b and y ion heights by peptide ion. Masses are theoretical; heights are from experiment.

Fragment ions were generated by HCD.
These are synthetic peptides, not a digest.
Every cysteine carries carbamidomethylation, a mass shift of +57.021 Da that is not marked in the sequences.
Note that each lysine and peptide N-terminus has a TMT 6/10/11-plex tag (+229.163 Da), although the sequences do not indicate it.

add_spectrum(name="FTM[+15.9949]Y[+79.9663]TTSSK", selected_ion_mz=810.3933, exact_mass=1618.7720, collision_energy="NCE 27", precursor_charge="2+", peaks={
    376.276: (56, "y1"),
    377.239: (100, "b1"),
    463.308: (40, "y2"),
    478.286: (49, "b2"),
    550.340: (33, "y3"),
    625.322: (9, "b3"),
    651.387: (23, "y4"),
    752.435: (51, "y5"),
    868.351: (13, "b4"),
    969.399: (11, "b5"),
    995.465: (15, "y6"),
    1070.447: (8, "b6"),
    1142.500: (15, "y7"),
    1157.479: (9, "b7"),
    1243.548: (46, "y8"),
    1244.511: (18, "b8")
})

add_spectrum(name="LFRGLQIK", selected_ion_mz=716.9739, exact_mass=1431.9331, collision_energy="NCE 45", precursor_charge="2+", peaks={
    343.254: (100, "b1"),
    376.276: (68, "y1"),
    408.768: (1, "b5^2"),
    472.316: (3, "y6^2"),
    472.798: (5, "b6^2"),
    489.360: (30, "y2"),
    490.323: (39, "b2"),
    545.850: (2, "y7^2"),
    617.418: (21, "y3"),
    646.424: (24, "b3"),
    703.445: (7, "b4"),
    730.502: (7, "y4"),
    787.524: (23, "y5"),
    816.529: (27, "b5"),
    943.625: (5, "y6"),
    944.588: (19, "b6"),
    1057.672: (8, "b7"),
    1090.693: (4, "y7")
})

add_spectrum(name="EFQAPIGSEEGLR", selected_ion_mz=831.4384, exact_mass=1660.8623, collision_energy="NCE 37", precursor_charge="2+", peaks={
    175.119: (76, "y1"),
    288.203: (47, "y2"),
    345.224: (66, "y3"),
    359.213: (100, "b1"),
    474.267: (34, "y4"),
    506.281: (47, "b2"),
    603.310: (4, "y5"),
    634.340: (83, "b3"),
    690.342: (4, "y6"),
    705.377: (65, "b4"),
    747.363: (14, "y7"),
    802.430: (6, "b5"),
    860.447: (4, "y8"),
    915.514: (11, "b6"),
    957.500: (46, "y9"),
    972.535: (5, "b7"),
    1028.537: (22, "y10"),
    1059.567: (4, "b8"),
    1156.596: (9, "y11"),
    1188.610: (4, "b9"),
    1303.664: (24, "y12"),
    1317.652: (3, "b10"),
    1374.674: (4, "b11"),
    1487.758: (7, "b12")
})

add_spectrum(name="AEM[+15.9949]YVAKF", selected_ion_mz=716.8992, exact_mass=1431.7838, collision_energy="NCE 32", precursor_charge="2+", peaks={
    301.207: (60, "b1"),
    430.250: (99, "b2"),
    523.344: (56, "y2"),
    577.285: (26, "b3"),
    594.381: (100, "y3"),
    634.360: (80, "b7^2"),
    693.450: (65, "y4"),
    740.349: (33, "b4"),
    839.417: (35, "b5"),
    856.513: (72, "y5"),
    910.454: (24, "b6"),
    1003.548: (20, "y6"),
    1132.591: (15, "y7")
})

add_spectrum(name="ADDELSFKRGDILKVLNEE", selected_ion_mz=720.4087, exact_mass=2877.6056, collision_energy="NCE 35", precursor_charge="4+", peaks={
    416.234: (18, "b2"),
    531.261: (36, "b3"),
    564.970: (100, "b11^3"),
    651.379: (18, "y9^2"),
    660.304: (27, "b4"),
    740.444: (45, "y15^3"),
    759.445: (9, "b14^3"),
    783.458: (36, "y16^3"),
    792.468: (9, "b15^3"),
    821.800: (9, "y17^3"),
    868.177: (9, "b17^3"),
    903.494: (18, "b12^2"),
    1186.724: (18, "y8")
})

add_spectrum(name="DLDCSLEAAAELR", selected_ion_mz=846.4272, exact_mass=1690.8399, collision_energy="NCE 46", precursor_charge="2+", peaks={
    175.119: (96, "y1"),
    288.203: (78, "y2"),
    345.197: (100, "b1"),
    417.246: (5, "y3"),
    458.281: (24, "b2"),
    488.283: (7, "y4"),
    559.320: (7, "y5"),
    573.308: (76, "b3"),
    630.357: (23, "y6"),
    733.339: (29, "b4"),
    759.400: (5, "y7"),
    820.371: (59, "b5"),
    872.484: (4, "y8"),
    933.455: (18, "b6"),
    959.516: (4, "y9"),
    1062.497: (19, "b7"),
    1119.546: (12, "y10"),
    1133.535: (6, "b8"),
    1204.572: (3, "b9"),
    1234.573: (2, "y11"),
    1347.657: (4, "y12")
})

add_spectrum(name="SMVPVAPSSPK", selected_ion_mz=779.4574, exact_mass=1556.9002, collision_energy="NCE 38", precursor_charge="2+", peaks={
    317.202: (34, "b1"),
    372.726: (2, "y5^2"),
    376.276: (10, "y1"),
    408.245: (1, "y6^2"),
    448.243: (100, "b2"),
    473.328: (65, "y2"),
    506.305: (1, "y8^2"),
    547.311: (82, "b3"),
    560.361: (13, "y3"),
    644.364: (5, "b4"),
    647.393: (5, "y4"),
    743.432: (16, "b5"),
    744.445: (57, "y5"),
    814.469: (13, "b6"),
    815.482: (20, "y6"),
    914.551: (3, "y7"),
    1011.604: (27, "y8"),
    1085.586: (2, "b9"),
    1110.672: (2, "y9")
})

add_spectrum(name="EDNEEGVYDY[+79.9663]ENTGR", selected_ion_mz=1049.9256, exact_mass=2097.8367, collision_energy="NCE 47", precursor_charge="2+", peaks={
    175.119: (61, "y1"),
    232.140: (32, "y2"),
    333.188: (23, "y3"),
    359.213: (46, "b1"),
    447.231: (32, "y4"),
    474.240: (100, "b2"),
    576.274: (10, "y5"),
    588.283: (36, "b3"),
    717.325: (38, "b4"),
    819.303: (22, "y6"),
    846.368: (34, "b5"),
    903.389: (61, "b6"),
    1002.458: (10, "b7"),
    1280.548: (5, "b9")
})

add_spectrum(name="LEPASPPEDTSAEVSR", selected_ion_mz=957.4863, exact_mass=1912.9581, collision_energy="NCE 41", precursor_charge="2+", peaks={
    175.119: (35, "y1"),
    262.151: (10, "y2"),
    343.254: (90, "b1"),
    361.219: (28, "y3"),
    472.297: (100, "b2"),
    490.262: (6, "y4"),
    545.754: (3, "y10^2"),
    561.299: (8, "y5"),
    569.350: (16, "b3"),
    594.281: (7, "y11^2"),
    640.387: (27, "b4"),
    648.331: (11, "y6"),
    727.419: (37, "b5"),
    749.379: (82, "y7"),
    864.406: (18, "y8"),
    993.448: (5, "y9"),
    1050.567: (2, "b8"),
    1090.501: (16, "y10"),
    1165.594: (3, "b9"),
    1187.554: (27, "y11"),
    1274.586: (7, "y12"),
    1345.623: (4, "y13"),
    1442.676: (25, "y14"),
    1571.718: (2, "y15")
})

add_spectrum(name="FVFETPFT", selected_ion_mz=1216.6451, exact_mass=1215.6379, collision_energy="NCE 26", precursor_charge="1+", peaks={
    364.187: (5, "y3"),
    377.239: (11, "b1"),
    465.234: (3, "y4"),
    476.307: (23, "b2"),
    623.375: (18, "b3"),
    752.418: (53, "b4"),
    840.414: (1, "y7"),
    853.466: (100, "b5"),
    950.518: (1, "b6"),
    1097.587: (11, "b7")
})

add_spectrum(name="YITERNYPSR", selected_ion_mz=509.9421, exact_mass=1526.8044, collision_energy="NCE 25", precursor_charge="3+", peaks={
    175.119: (52, "y1"),
    180.106: (3, "y3^2"),
    359.204: (34, "y3"),
    393.234: (7, "b1"),
    396.709: (62, "y6^2"),
    446.758: (28, "b5^2"),
    503.780: (25, "b6^2"),
    506.318: (18, "b2"),
    522.267: (19, "y4"),
    568.296: (6, "y9^2"),
    585.311: (49, "b7^2"),
    607.365: (14, "b3"),
    633.838: (4, "b8^2"),
    636.310: (27, "y5"),
    677.354: (100, "b9^2"),
    736.408: (31, "b4")
})

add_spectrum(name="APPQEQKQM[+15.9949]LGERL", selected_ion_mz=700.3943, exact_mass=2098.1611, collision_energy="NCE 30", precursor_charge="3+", peaks={
    288.203: (16, "y2"),
    301.207: (100, "b1"),
    398.260: (6, "b2"),
    474.267: (6, "y4"),
    587.351: (3, "y5"),
    619.369: (16, "b7^2"),
    623.371: (3, "b4"),
    674.384: (19, "y9^2"),
    683.398: (13, "b8^2"),
    752.414: (10, "b5"),
    756.916: (6, "b9^2"),
    813.458: (6, "b10^2"),
    851.461: (3, "y12^2"),
    899.988: (42, "y13^2"),
    906.490: (6, "b12^2")
})